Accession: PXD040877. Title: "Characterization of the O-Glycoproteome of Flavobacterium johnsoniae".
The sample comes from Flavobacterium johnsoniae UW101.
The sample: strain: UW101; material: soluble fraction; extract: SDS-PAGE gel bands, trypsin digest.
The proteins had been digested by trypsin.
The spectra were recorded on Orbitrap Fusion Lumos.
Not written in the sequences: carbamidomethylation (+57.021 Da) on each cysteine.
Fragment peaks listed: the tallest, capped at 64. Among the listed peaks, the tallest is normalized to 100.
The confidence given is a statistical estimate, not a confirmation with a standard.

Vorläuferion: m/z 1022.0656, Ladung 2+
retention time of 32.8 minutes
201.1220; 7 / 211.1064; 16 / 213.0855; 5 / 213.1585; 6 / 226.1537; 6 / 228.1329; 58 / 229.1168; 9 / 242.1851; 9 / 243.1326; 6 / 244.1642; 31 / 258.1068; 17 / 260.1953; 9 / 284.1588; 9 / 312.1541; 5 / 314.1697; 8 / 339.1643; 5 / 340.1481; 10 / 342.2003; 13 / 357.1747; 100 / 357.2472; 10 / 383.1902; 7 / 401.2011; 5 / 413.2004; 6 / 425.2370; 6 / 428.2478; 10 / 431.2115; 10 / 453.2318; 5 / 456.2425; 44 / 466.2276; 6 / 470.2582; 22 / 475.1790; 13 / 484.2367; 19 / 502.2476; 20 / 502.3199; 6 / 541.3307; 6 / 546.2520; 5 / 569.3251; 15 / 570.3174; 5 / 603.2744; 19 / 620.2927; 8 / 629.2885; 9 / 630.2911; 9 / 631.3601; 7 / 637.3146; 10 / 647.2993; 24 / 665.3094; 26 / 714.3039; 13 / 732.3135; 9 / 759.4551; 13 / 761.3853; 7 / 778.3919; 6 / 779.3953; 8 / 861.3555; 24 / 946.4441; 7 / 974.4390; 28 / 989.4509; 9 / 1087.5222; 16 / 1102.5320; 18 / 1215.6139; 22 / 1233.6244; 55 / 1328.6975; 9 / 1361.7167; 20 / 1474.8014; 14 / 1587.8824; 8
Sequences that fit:
#1 VQEVIIKPDFDKEEILK | 99%
Precursor error: -6.5 ppm; Cleavages seen: 10 of 16; Source protein: P-type Zn(2+) transporter (Fjoh_3344, A5FEL0); Residues: 377-393
Annotation:
internal-EV-CO	201.1220
b2-NH3	211.1064
internal-PD	213.0855
internal-VI	213.1585
internal-KP	226.1537
b2	228.1329
internal-EV	229.1168
y2-H2O	242.1851
internal-EI	243.1326
internal-QE	258.1068
y2	260.1953
b3-H2O	339.1643
b3-NH3	340.1481
internal-EVI	342.2003
b3	357.1747
a4	428.2478
b4	456.2425
internal-QEVI	470.2582
internal-PDFD	475.1790
y4	502.3199
a5	541.3307
b5	569.3251
internal-PDFDK	603.2744
y5	631.3601
internal-PDFDKE	732.3135
y6	759.4551
y10-H2O	1215.6139
y10	1233.6244
y11	1361.7167
y12	1474.8014
y13	1587.8824